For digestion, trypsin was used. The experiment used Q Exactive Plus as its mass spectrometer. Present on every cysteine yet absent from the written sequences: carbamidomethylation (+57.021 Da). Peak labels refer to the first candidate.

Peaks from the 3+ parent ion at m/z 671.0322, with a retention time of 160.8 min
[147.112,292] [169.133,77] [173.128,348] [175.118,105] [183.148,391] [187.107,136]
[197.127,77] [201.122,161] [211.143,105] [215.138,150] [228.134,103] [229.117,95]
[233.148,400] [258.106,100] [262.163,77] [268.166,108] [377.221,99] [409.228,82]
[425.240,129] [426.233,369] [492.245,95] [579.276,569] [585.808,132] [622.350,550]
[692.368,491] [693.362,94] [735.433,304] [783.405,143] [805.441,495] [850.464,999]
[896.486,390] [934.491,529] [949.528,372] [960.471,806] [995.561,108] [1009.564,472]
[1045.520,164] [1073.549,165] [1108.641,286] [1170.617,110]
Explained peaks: 147.112 [y1 +K]; 377.221 [y3 +MV]; 492.245 [y4 +D]; 579.276 [y5 +S]; 692.368 [y6 +I]; 805.441 [y7 +L]; 934.491 [y8 +E]; 426.233 [b4]; 622.350 [b6 +PV]; 735.433 [b7 +I]; 850.464 [b8 +D]; 949.528 [b9 +V]; 1045.520 [y9-NH3]; 169.133 [internal-PV-CO]; 173.128 [internal-IS-CO]; 197.127 [internal-PV]; 201.122 [internal-IS]; 228.134 [internal-VQ]; 229.117 [internal-ID]; 258.106 [internal-QE]; 425.240 [internal-PVID]
Candidate peptides:
1. KPAEPVIDVQELISDMVK, near certain, 99%
PTMs: none
Molecular formula: C89H151N21O29S
Theoretical neutral mass: 2010.0707 Da
Bond coverage: 12 of 17
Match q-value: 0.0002
Organism: Plasmodium berghei
Neutral mass: 2010.075 Da
Order not shown by the fragments: K1-E4, P5-V6, M16-V17